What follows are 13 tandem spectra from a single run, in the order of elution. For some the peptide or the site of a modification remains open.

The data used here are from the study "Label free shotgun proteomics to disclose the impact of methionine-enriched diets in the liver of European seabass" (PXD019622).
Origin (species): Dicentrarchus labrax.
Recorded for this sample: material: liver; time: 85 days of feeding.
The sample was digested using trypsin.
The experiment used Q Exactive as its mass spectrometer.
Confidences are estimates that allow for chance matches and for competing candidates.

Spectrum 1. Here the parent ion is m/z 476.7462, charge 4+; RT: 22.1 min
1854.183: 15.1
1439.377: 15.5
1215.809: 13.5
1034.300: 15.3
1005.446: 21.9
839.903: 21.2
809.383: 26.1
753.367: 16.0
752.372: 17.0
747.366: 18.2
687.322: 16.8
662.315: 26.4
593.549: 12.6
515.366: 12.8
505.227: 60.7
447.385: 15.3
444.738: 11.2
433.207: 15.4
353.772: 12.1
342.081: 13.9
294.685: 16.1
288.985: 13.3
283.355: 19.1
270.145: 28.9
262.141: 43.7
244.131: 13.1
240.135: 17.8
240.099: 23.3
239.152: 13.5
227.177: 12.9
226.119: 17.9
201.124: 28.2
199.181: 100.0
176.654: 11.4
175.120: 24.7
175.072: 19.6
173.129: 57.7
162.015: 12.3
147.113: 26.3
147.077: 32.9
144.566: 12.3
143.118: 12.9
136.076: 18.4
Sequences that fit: {"IISSLEQKEENKGGEDK": "probable"}
PTMs: none; Neutral mass: 1902.956 Da; Order not shown by the fragments: L5-K8, N11-K12, G13-E15
Ions assigned:
y1	147.113
y2	262.141
y5	505.227
y7	747.366
y9	1005.446
y13++	752.372
b2	227.177
y2-H2O	244.131
y12-NH3++	687.322
a2	199.181

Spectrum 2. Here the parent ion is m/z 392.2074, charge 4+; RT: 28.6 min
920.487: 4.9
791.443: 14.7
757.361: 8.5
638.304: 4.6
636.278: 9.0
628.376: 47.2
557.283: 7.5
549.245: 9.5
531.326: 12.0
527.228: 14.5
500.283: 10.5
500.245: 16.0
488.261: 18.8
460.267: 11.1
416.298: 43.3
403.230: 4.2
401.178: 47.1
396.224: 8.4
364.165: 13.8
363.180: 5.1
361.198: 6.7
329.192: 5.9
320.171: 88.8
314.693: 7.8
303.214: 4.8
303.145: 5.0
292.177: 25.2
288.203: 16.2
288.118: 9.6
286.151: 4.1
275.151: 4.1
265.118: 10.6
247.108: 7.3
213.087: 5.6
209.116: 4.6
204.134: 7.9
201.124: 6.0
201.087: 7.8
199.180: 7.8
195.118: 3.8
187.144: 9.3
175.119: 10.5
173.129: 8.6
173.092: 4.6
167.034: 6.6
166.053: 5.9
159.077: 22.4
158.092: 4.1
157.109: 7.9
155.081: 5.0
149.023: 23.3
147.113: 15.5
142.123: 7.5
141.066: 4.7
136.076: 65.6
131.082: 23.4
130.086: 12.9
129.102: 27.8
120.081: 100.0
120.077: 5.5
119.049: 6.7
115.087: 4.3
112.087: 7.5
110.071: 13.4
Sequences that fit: {"RYPASAEYPDLRK": "confident"}
PTMs: none; Neutral mass: 1564.800 Da; Order not shown by the fragments: R1-Y2, S5-A6
Ions assigned:
y1	147.113
y2	303.214
y3	416.298
y4	531.326
y5	628.376
y5++	314.693
y6	791.443
y6++	396.224
y7	920.487
b2	320.171
b3++	209.116
b4	488.261
y1-H2O	129.102
y1-NH3	130.086
b2-NH3	303.145
b5-H2O	557.283
b7-H2O	757.361
a2	292.177
a4	460.267
int. AS-CO	131.082
int. AS-H2O	141.066
int. AS	159.077
int. AE-CO	173.092
int. AE	201.087
int. PD	213.087
int. SAE	288.118
immonium R-NH3	112.087
immonium Y	136.076

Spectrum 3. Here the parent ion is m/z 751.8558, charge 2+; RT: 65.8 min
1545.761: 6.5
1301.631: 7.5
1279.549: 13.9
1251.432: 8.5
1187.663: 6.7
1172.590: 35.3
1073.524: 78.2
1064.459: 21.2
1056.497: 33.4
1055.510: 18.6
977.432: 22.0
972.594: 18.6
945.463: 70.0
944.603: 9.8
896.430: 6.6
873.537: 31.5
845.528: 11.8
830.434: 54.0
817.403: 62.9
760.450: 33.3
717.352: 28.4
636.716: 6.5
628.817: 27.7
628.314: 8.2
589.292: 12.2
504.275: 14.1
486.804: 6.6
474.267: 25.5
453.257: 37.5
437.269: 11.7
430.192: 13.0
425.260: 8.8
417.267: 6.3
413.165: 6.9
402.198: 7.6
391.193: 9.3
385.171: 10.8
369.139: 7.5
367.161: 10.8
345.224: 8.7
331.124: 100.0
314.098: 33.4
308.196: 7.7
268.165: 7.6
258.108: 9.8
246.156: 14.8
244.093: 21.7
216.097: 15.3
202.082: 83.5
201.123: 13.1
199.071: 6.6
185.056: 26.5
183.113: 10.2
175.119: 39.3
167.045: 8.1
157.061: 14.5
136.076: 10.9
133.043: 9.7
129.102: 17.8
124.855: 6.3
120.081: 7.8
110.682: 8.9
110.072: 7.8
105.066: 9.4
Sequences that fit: {"SNEVQDLQDEVAR": "confident"}
PTMs: none; Neutral mass: 1501.697 Da; Order not shown by the fragments: S1-N2
Ions assigned:
y1	175.119
y2	246.156
y3	345.224
y4	474.267
y5	589.292
y6	717.352
y7	830.434
y8	945.463
y9	1073.524
y10	1172.590
y11	1301.631
b2	202.082
b3	331.124
b4	430.192
y9-H2O	1055.510
y9-NH3	1056.497
b2-NH3	185.056
b3-NH3	314.098
b4-NH3	413.165
a4	402.198
int. NE-CO	216.097
int. NE	244.093

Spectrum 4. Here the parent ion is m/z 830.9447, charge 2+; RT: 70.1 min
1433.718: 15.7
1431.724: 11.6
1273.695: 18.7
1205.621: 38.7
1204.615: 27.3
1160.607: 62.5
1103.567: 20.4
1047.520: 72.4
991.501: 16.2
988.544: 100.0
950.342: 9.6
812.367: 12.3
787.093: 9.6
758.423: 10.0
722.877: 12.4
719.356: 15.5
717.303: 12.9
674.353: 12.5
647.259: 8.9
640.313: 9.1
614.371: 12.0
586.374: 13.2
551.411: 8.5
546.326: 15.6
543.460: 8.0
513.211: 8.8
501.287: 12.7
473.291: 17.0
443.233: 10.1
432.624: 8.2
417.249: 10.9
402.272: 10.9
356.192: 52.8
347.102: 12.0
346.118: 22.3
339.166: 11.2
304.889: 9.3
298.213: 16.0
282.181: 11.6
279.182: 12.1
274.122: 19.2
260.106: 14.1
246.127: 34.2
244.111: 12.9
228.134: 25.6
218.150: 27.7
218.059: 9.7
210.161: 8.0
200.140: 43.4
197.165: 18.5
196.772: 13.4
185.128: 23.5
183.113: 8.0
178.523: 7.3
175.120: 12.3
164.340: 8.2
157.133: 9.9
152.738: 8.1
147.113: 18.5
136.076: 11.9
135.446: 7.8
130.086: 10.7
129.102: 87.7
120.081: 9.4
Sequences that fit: {"KIC[Carbamidomethyl]VIGSGNWGSAIAK": "probable"}
PTMs: carbamidomethylation on C3; Neutral mass: 1659.875 Da; Order not shown by the fragments: K1-V4, G6-S7, G8-W10, G11-S12, A13-I14
Ions assigned:
y1	147.113
y2	218.150
y4	402.272
y6	546.326
y11	1047.520
y12	1160.607
b4	501.287
b5	614.371
b7	758.423
y1-H2O	129.102
y1-NH3	130.086
y2-H2O	200.140
y9-H2O++	443.233
a4	473.291
a5	586.374

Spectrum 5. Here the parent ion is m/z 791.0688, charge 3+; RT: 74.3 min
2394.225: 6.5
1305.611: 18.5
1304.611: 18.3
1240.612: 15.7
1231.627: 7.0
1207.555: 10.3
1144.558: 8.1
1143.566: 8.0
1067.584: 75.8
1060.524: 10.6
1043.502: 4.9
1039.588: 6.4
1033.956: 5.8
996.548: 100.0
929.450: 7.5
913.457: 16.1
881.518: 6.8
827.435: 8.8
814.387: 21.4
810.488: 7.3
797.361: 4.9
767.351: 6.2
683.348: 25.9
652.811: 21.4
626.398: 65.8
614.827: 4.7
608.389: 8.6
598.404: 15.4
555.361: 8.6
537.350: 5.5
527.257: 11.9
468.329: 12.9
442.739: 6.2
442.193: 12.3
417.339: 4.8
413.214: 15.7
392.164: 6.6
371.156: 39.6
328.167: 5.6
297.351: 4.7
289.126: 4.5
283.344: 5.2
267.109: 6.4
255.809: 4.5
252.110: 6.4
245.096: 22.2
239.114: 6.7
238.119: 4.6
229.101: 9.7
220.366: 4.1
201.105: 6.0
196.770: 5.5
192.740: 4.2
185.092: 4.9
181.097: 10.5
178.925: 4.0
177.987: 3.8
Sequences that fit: {"RVVISAPSADAPM[Oxidation]FVMGVNHEK": "confident"}
PTMs: oxidation on M13; Neutral mass: 2370.185 Da; Order not shown by the fragments: R1-I4, P7-S8, G17-V18, H20-K22
Ions assigned:
y3	413.214
y4	527.257
y6	683.348
y7	814.387
y8	913.457
y9	1060.524
y10	1207.555
y11	1304.611
y11++	652.811
b4	468.329
b5	555.361
b6	626.398
b8	810.488
b9	881.518
b10	996.548
b11	1067.584
y7-NH3	797.361
y9-NH3	1043.502
y10-CH4SO	1143.566
y11-CH4SO	1240.612
b5-H2O	537.350
b6-H2O	608.389
a6	598.404
a11	1039.588
int. PS	185.092
int. HE-CO	239.114
int. PM[Oxidation]	245.096
int. NH	252.110
int. HE	267.109
int. PSAD	371.156
int. PM[Oxidation]F	392.164
int. PSADA	442.193
y11 iso1	1305.611

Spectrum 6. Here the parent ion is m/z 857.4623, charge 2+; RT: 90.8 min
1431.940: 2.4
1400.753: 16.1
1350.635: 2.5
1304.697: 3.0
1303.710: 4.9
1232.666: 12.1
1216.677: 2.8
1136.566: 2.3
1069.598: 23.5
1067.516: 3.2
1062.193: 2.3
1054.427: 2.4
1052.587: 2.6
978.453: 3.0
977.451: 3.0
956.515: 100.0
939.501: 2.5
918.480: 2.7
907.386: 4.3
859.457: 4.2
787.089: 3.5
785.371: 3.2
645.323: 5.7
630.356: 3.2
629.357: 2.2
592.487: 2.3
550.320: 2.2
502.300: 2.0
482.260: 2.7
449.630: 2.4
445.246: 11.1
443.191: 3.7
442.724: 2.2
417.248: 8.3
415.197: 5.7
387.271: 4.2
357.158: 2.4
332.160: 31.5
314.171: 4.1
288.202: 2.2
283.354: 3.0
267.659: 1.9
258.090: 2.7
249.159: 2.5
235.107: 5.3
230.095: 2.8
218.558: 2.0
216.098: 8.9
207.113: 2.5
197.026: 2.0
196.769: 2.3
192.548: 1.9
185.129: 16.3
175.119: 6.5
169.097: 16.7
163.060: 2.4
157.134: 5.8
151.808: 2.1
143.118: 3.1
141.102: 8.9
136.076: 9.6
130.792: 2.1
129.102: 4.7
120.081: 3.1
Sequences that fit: {"IAEPAYLPTQQDVLR": "confident"}
PTMs: none; Neutral mass: 1712.910 Da; Order not shown by the fragments: I1-A2, L7-P8
Ions assigned:
y1	175.119
y2	288.202
y3	387.271
y4	502.300
y5	630.356
y7	859.457
y9	1069.598
y10	1232.666
y11	1303.710
y12	1400.753
b2	185.129
b3	314.171
b5	482.260
b6	645.323
b9	956.515
a2	157.134
int. PA-CO	141.102
int. PA	169.097
int. AY-CO	207.113
int. AY	235.107
int. PAY	332.160
int. PAYL	445.246
immonium Y	136.076

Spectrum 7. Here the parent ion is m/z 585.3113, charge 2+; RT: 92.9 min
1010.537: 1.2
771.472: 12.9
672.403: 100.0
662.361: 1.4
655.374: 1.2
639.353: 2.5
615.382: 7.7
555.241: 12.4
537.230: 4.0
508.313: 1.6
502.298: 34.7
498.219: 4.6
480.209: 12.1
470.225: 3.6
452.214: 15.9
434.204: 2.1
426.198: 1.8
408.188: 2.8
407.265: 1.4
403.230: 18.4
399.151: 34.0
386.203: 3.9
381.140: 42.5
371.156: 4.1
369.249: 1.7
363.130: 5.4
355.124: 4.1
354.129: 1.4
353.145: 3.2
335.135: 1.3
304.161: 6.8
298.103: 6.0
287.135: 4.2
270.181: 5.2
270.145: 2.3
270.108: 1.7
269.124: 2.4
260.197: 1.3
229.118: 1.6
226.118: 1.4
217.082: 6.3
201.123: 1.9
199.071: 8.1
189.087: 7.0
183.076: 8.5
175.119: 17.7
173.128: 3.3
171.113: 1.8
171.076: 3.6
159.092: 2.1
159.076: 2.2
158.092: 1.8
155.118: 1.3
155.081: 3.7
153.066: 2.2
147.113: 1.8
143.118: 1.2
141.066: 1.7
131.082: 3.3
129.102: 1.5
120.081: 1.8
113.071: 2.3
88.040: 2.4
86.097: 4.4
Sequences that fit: {"[Gln->pyro-Glu]-QADTVGLVVER": "confident"}
PTMs: cyclisation to pyroglutamate on the N-terminus; Neutral mass: 1168.608 Da; Order not shown by the fragments: Q1-A2
Ions assigned:
y1	175.119
y2	304.161
y3	403.230
y4	502.298
y5	615.382
y6	672.403
y7	771.472
b2	183.076
b3	298.103
b4	399.151
b5	498.219
b6	555.241
y1-NH3	158.092
y2-NH3	287.135
y3-NH3	386.203
y6-NH3	655.374
b4-H2O	381.140
b5-H2O	480.209
b6-H2O	537.230
a2	155.081
a3	270.108
a4	371.156
a5	470.225
int. GL-CO	143.118
int. GL	171.113
int. TV-CO	173.128
int. DT-CO	189.087
int. DT-H2O	199.071
int. TV	201.123
int. DT	217.082
int. VE	229.118
int. VGL	270.181
int. VGLV	369.249
immonium L/I	86.097
immonium D	88.040

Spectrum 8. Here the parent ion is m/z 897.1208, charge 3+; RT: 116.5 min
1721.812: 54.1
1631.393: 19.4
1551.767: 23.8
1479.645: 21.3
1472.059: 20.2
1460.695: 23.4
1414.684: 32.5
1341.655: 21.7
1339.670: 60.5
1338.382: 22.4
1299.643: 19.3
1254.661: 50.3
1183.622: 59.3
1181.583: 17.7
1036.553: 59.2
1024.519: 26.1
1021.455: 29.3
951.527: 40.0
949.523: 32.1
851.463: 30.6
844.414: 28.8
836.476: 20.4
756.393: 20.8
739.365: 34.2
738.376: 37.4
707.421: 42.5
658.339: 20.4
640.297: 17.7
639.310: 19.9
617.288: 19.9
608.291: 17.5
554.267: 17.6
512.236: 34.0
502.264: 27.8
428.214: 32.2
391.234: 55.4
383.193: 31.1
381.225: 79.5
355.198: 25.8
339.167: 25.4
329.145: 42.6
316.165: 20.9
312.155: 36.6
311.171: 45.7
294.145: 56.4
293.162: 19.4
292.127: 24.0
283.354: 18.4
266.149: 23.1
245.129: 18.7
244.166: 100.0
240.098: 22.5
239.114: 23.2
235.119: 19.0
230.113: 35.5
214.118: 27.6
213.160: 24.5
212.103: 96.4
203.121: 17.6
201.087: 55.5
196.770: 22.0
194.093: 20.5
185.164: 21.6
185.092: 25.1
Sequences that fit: {"QTVAEQVLVGSYC[Carbamidomethyl]AFSNQGGLVHPK": "probable"}
PTMs: carbamidomethylation on C13; Neutral mass: 2688.341 Da; Order not shown by the fragments: Q1-T2, V3-V7, L8-V9, G10-Y12, N17-Q18, G19-V22, P24-K25
Ions assigned:
y2	244.166
y3	381.225
y7	707.421
y9	949.523
y10	1036.553
y11	1183.622
y12	1254.661
y13	1414.684
y16	1721.812
b2	230.113
b7	756.393
b2-H2O	212.103
b3-H2O	311.171
b3-NH3	312.155
b4-NH3	383.193
b5-NH3	512.236
b6-H2O	639.310
b6-NH3	640.297
b7-H2O	738.376
b7-NH3	739.365
b8-H2O	851.463
int. VL-CO	185.164
int. AE	201.087
int. VL	213.160
int. HP	235.119
int. AEQ	329.145
int. VAEQ	428.214

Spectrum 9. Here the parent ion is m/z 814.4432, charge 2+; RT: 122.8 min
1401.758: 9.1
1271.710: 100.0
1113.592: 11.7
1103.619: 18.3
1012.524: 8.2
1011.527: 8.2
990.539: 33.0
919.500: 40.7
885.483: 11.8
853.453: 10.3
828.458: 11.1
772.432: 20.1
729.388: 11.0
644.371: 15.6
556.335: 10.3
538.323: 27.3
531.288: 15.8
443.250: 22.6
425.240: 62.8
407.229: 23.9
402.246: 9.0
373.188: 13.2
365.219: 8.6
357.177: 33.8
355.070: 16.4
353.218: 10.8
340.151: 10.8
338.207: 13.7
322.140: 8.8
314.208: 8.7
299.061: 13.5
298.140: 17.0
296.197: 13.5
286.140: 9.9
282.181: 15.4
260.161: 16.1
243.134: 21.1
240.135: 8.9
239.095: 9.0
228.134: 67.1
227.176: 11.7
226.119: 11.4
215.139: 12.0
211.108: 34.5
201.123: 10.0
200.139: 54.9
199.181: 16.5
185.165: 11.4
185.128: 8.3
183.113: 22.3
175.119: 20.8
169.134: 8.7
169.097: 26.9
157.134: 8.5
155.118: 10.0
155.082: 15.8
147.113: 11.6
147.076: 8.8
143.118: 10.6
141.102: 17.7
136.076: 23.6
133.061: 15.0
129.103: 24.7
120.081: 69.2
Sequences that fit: {"NLEPALAFQLELNR": "confident"}
PTMs: none; Neutral mass: 1626.872 Da; Order not shown by the fragments: N1-L2, P4-A5, L12-N13
Ions assigned:
y1	175.119
y3	402.246
y4	531.288
y5	644.371
y6	772.432
y7	919.500
y8	990.539
y9	1103.619
y11	1271.710
b2	228.134
b3	357.177
b2-NH3	211.108
b3-NH3	340.151
a2	200.139
int. PA-CO	141.102
int. AL-CO	157.134
int. PA	169.097
int. AL	185.128
int. LE-CO	215.139
int. LE	243.134
int. PAL	282.181
int. EPA	298.140
int. PALA	353.218
immonium F	120.081

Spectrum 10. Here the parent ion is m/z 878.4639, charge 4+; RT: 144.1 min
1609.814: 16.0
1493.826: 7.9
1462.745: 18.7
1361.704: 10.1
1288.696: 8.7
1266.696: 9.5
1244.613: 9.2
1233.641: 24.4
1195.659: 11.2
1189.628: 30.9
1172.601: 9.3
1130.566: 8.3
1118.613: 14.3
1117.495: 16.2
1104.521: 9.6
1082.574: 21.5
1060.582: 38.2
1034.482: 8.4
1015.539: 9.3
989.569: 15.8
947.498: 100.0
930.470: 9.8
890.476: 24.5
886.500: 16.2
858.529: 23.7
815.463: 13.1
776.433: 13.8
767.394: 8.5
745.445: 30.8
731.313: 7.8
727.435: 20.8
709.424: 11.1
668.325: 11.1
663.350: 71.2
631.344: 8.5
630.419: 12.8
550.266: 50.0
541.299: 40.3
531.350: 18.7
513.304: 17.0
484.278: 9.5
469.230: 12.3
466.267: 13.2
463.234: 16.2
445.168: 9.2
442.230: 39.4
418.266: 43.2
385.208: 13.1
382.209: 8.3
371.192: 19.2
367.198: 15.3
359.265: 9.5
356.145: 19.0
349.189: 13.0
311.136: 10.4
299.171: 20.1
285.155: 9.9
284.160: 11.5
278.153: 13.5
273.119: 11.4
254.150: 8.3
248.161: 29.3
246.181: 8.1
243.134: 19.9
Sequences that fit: {"LSKPVTTPEEIAQVATISANGDVEIGNIISNAMK": "probable"}
PTMs: none; Neutral mass: 3509.826 Da; Order not shown by the fragments: L1-T7, P8-E10, Q13-V14, A15-D22, M33-K34
Ions assigned:
y2	278.153
y3	349.189
y4	463.234
y5	550.266
y6	663.350
y7	776.433
y8	890.476
y9	947.498
y10	1060.582
y11	1189.628
y12	1288.696
b7	727.435
b10	1082.574
b11	1195.659
b12	1266.696
b14	1493.826
y9-NH3	930.470
y11-NH3	1172.601
b7-H2O	709.424
int. EI	243.134
int. SAN	273.119
int. IGN	285.155
int. AQV	299.171
int. PEE	356.145
int. EIAQ	442.230
int. PEEI	469.230
int. PEEIAQ	668.325

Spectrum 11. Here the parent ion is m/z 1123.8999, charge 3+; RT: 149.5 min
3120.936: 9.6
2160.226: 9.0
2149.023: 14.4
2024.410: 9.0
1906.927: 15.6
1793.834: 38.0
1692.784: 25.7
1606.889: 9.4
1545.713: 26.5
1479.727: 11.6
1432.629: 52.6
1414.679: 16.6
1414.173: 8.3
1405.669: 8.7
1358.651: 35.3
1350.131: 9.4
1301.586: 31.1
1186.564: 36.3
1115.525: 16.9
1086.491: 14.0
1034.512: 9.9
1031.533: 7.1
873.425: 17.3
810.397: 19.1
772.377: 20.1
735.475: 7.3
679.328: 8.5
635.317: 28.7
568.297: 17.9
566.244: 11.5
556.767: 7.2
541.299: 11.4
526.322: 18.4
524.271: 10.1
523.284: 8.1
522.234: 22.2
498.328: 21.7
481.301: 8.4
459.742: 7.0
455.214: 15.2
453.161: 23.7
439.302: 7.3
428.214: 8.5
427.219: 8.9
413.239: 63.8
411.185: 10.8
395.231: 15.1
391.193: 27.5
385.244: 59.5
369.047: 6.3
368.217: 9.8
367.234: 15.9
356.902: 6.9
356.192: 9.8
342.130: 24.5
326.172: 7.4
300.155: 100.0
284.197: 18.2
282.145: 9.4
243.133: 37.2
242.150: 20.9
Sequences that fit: {"LEGLIQPEDLINQLTFIMDANQTHLMSER": "confident"}
PTMs: none; Neutral mass: 3368.678 Da; Order not shown by the fragments: L1-E2, P7-I11, N12-Q13, N21-Q22, S27-R29
Ions assigned:
y3	391.193
y4	522.234
y5	635.317
y6	772.377
y7	873.425
y9	1115.525
y10	1186.564
y11	1301.586
y12	1432.629
y13	1545.713
y14	1692.784
y15	1793.834
y16	1906.927
y18	2149.023
y23++	1358.651
b2	243.133
b3	300.155
b4	413.239
b5	526.322
y7-H2O++	428.214
y23-NH3++	1350.131
y24-NH3++	1414.173
b3-H2O	282.145
b4-H2O	395.231
a4	385.244
a5	498.328
int. IQ	242.150
int. GLI	284.197
int. PED	342.130
int. INQ	356.192
int. PEDL	455.214
int. PEDLI	568.297
y24-NH3++ iso1	1414.679

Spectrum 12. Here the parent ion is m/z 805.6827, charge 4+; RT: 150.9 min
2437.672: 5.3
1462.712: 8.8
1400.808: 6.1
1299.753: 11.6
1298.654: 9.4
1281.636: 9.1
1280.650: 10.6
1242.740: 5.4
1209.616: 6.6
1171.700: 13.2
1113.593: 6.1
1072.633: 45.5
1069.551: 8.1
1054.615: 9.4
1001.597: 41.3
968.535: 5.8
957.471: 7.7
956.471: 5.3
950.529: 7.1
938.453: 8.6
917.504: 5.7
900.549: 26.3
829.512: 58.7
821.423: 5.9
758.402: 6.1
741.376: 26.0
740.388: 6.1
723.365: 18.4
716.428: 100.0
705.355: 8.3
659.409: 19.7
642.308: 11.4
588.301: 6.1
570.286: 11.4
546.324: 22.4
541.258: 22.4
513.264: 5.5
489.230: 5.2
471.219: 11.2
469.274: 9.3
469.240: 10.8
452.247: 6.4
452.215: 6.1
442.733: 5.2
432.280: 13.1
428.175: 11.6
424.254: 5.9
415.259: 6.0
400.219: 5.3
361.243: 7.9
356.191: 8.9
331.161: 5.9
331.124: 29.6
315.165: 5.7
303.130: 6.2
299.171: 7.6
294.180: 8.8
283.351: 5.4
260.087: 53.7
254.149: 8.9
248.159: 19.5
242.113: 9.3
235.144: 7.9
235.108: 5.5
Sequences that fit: {"SGDAPITVSQLGTAYVSATTGAVATALGLNALTK": "confident"}
PTMs: none; Neutral mass: 3218.702 Da; Order not shown by the fragments: S1-D3, S9-Q10, G12-A14, Y15-T19, T33-K34
Ions assigned:
y2	248.159
y3	361.243
y4	432.280
y5	546.324
y6	659.409
y7	716.428
y8	829.512
y8++	415.259
y9	900.549
y10	1001.597
y11	1072.633
y12	1171.700
y13	1242.740
y14	1299.753
y15	1400.808
b3	260.087
b4	331.124
b5	428.175
b6	541.258
b7	642.308
b8	741.376
b10	956.471
b11	1069.551
b14	1298.654
y11-H2O	1054.615
b8-H2O	723.365
b10-H2O	938.453
b13-H2O	1209.616
b14-H2O	1280.650
b14-NH3	1281.636
a4	303.130
a6	513.264
int. AY	235.108
int. QLG	299.171
int. VSQ	315.165
int. ATTG	331.161
int. GLNA	356.191
int. QLGT	400.219

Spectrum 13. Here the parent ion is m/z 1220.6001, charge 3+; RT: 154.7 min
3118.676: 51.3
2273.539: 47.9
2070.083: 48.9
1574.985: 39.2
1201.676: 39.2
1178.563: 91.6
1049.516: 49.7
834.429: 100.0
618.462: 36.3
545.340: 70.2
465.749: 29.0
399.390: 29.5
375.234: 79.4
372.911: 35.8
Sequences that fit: {"FATTPIMSTYLVAFVIGEYDYVESQSSDGITVR": "possible"}
Neutral mass: 3658.778 Da
Ions assigned:
y3	375.234
y5	545.340
y8	834.429
y10	1049.516
y11	1178.563